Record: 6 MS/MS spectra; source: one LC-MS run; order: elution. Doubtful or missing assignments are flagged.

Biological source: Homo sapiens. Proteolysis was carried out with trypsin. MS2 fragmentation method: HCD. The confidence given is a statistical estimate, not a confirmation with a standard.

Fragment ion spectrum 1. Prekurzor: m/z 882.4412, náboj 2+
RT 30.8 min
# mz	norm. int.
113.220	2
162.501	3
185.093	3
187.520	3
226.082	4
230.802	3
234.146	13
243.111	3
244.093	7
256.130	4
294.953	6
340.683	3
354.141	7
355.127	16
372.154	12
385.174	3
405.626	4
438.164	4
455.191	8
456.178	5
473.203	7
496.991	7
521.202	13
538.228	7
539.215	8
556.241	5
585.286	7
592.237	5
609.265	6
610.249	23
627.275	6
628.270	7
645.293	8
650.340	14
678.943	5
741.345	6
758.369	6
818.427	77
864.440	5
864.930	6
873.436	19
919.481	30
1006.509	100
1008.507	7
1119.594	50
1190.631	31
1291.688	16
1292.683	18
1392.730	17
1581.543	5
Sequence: QN[Deamidated]QTTAISTPASSEISK
Confidence in the match: toss-up, 60%
Alternatives: QNQ[Deamidated]TTAISTPASSEISK (long shot, 30%); Q[Deamidated]NQTTAISTPASSEISK (long shot, 10%)
Localization is not certain.
Species: Homo sapiens
Marked peaks for the leading candidate: [(226.082, "b2-H2O"), (234.146, "y2"), (244.093, "b2"), (256.130, "int(PAS)"), (354.141, "b3-H2O"), (355.127, "b3-NH3"), (372.154, "b3"), (455.191, "b4-H2O"), (456.178, "b4-NH3"), (473.203, "b4"), (556.241, "b5-H2O"), (585.286, "int(PASSEI)"), (627.275, "b6-H2O"), (628.270, "b6-NH3"), (645.293, "b6"), (650.340, "y6"), (741.345, "b7-NH3"), (758.369, "b7"), (818.427, "y8"), (873.436, "precursor-H2O++"), (919.481, "y9"), (1006.509, "y10"), (1119.594, "y11"), (1190.631, "y12"), (1291.688, "y13"), (1292.683, "y13 isotope"), (1392.730, "y14")]

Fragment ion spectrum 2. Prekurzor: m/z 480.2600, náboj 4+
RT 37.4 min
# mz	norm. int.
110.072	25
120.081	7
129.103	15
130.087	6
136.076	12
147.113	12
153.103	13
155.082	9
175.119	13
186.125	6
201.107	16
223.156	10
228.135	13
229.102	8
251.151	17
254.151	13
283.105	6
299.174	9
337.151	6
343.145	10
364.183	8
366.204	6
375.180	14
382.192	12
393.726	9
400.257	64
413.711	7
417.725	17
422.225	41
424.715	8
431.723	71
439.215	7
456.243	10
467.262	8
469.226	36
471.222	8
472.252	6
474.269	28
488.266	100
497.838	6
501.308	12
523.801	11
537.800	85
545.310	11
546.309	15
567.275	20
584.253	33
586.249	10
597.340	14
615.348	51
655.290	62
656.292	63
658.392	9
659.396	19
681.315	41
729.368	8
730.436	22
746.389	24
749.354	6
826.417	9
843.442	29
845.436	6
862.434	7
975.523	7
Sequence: HKQHSMILVPMNTPGVK with an M+1 precursor
Confidence in the match: very likely, 90%
Species: Homo sapiens
Order taken from the database: H1-M6, P14-V16
Marked peaks: [(110.072, "imm(H)"), (129.103, "y1-H2O"), (130.087, "y1-NH3"), (147.113, "y1"), (155.082, "int(PG)"), (201.107, "int(PM-CO)"), (229.102, "int(PM)"), (254.151, "int(PGV)"), (299.174, "y6-H2O++"), (343.145, "int(PMN)"), (375.180, "b6++"), (400.257, "y4"), (413.711, "y8-NH3++"), (422.225, "y8++"), (431.723, "b7++"), (469.226, "int(HSMI)"), (488.266, "b8++"), (501.308, "y5"), (537.800, "b9++"), (597.340, "y6-H2O"), (615.348, "y6"), (729.368, "y7-NH3"), (746.389, "y7"), (749.354, "b6"), (826.417, "y8-NH3"), (843.442, "y8"), (862.434, "b7"), (975.523, "b8")]

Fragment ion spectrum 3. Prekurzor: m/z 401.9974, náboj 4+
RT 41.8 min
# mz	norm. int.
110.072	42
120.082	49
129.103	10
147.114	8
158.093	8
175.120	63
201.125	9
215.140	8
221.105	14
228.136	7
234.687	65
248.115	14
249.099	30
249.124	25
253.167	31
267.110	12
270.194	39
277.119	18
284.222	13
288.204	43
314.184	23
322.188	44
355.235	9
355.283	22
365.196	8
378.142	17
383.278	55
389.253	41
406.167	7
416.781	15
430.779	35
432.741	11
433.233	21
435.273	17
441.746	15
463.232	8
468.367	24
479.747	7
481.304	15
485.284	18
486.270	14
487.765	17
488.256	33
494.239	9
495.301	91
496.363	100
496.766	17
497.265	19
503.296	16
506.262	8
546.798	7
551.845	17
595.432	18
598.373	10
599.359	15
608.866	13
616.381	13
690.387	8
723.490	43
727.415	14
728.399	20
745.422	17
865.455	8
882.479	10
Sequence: LRLLVQHEINTLR
Confidence in the match: near certain, 99%
Order taken from the database: L1-R2
Marked peaks: [(110.072, "imm(H)"), (158.093, "y1-NH3"), (175.120, "y1"), (215.140, "int(TL)"), (228.136, "int(VQ)"), (249.099, "int(HE-H2O)"), (253.167, "b2-NH3"), (267.110, "int(HE)"), (270.194, "b2"), (288.204, "y2"), (355.283, "a3"), (365.196, "int(VQH)"), (383.278, "b3"), (389.253, "y3"), (430.779, "b7++"), (432.741, "y7-H2O++"), (433.233, "y7-NH3++"), (441.746, "y7++"), (468.367, "a4"), (485.284, "y4-H2O"), (486.270, "y4-NH3"), (494.239, "int(VQHE)"), (495.301, "b8++"), (496.363, "b4"), (496.766, "y8-H2O++"), (497.265, "y8-NH3++"), (503.296, "y4"), (546.798, "y9-NH3++"), (551.845, "b9++"), (595.432, "b5"), (598.373, "y5-H2O"), (599.359, "y5-NH3"), (608.866, "b10++"), (616.381, "y5"), (723.490, "b6"), (727.415, "y6-H2O"), (728.399, "y6-NH3"), (745.422, "y6"), (865.455, "y7-NH3"), (882.479, "y7")]

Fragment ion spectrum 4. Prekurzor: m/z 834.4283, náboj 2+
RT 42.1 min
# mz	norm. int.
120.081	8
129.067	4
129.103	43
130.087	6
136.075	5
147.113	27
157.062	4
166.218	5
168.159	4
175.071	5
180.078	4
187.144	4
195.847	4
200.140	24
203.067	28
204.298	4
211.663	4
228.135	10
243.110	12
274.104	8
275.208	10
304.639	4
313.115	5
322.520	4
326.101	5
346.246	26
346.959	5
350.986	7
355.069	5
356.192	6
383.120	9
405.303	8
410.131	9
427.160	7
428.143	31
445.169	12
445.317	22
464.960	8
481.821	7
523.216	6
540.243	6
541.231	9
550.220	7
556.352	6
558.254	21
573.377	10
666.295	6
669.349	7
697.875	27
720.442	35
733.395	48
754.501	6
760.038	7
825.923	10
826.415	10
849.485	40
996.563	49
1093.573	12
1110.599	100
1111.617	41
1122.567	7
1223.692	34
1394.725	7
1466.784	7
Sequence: SDAGNLNFEFQVAKK
Confidence in the match: near certain, 99%
Species: Homo sapiens
Order taken from the database: S1-D2, G4-N5
Marked peaks: [(120.081, "imm(F)"), (129.067, "int(AG)"), (129.103, "y1-H2O"), (130.087, "y1-NH3"), (147.113, "y1"), (175.071, "a2"), (200.140, "int(AK)"), (203.067, "b2"), (228.135, "int(NL)"), (243.110, "int(AGN)"), (274.104, "b3"), (275.208, "y2"), (313.115, "b4-H2O"), (346.246, "y3"), (356.192, "int(AGNL)"), (427.160, "b5-H2O"), (428.143, "b5-NH3"), (445.169, "b5"), (445.317, "y4"), (540.243, "b6-H2O"), (541.231, "b6-NH3"), (556.352, "y5-NH3"), (558.254, "b6"), (573.377, "y5"), (697.875, "y12++"), (720.442, "y6"), (733.395, "y13++"), (849.485, "y7"), (996.563, "y8"), (1093.573, "y9-NH3"), (1110.599, "y9"), (1223.692, "y10")]

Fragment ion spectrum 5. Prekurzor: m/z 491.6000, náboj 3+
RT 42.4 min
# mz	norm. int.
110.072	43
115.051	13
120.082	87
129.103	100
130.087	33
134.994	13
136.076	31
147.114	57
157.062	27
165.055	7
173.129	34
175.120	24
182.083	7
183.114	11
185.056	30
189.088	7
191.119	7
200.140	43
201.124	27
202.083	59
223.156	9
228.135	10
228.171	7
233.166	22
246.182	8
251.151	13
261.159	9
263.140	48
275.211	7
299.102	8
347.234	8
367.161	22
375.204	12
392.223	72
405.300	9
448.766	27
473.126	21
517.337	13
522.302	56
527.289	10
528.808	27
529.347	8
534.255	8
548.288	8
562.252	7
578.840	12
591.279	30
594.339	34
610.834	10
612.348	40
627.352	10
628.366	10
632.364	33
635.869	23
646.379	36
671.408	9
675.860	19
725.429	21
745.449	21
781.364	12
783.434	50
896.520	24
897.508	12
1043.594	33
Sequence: SNN[Deamidated]IFLHEGLTVK
Confidence in the match: likely, 75%
Alternatives: SN[Deamidated]NIFLHEGLTVK (long shot, 10%); SNNIFLHEGLTVK with an M+1 precursor (long shot, 10%)
Marked peaks for the leading candidate: [(110.072, "imm(H)"), (120.082, "imm(F)"), (129.103, "y1-H2O"), (130.087, "y1-NH3"), (147.114, "y1"), (173.129, "int(TV-CO)"), (183.114, "int(TV-H2O)"), (185.056, "b2-NH3"), (201.124, "int(TV)"), (202.083, "b2"), (223.156, "int(LH-CO)"), (228.171, "y2-H2O"), (233.166, "int(IF-CO)"), (246.182, "y2"), (251.151, "int(LH)"), (261.159, "int(IF)"), (299.102, "b3-H2O"), (347.234, "y3"), (392.223, "y7++"), (448.766, "y8++"), (517.337, "y5"), (522.302, "y9++"), (578.840, "y10++"), (627.352, "y11-H2O++"), (628.366, "y6-H2O"), (646.379, "y6"), (783.434, "y7"), (896.520, "y8"), (1043.594, "y9")]

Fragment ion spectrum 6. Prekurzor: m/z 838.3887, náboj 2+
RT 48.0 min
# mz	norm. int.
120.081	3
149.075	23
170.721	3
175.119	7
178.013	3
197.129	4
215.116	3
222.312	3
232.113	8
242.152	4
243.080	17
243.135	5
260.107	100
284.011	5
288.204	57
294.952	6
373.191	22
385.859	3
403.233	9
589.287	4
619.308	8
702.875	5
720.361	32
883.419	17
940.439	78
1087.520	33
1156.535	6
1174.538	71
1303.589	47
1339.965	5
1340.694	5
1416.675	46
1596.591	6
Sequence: MQLESFGYTTDDLR
Confidence in the match: near certain, 99%
Species: Homo sapiens
Order taken from the database: M1-Q2, T10-D11
Marked peaks: [(120.081, "imm(F)"), (175.119, "y1"), (232.113, "a2"), (242.152, "int(QL)"), (243.080, "b2-NH3"), (243.135, "int(LE)"), (260.107, "b2"), (288.204, "y2"), (373.191, "b3"), (403.233, "y3"), (619.308, "y5"), (720.361, "y6"), (883.419, "y7"), (940.439, "y8"), (1087.520, "y9"), (1156.535, "y10-H2O"), (1174.538, "y10"), (1303.589, "y11"), (1416.675, "y12")]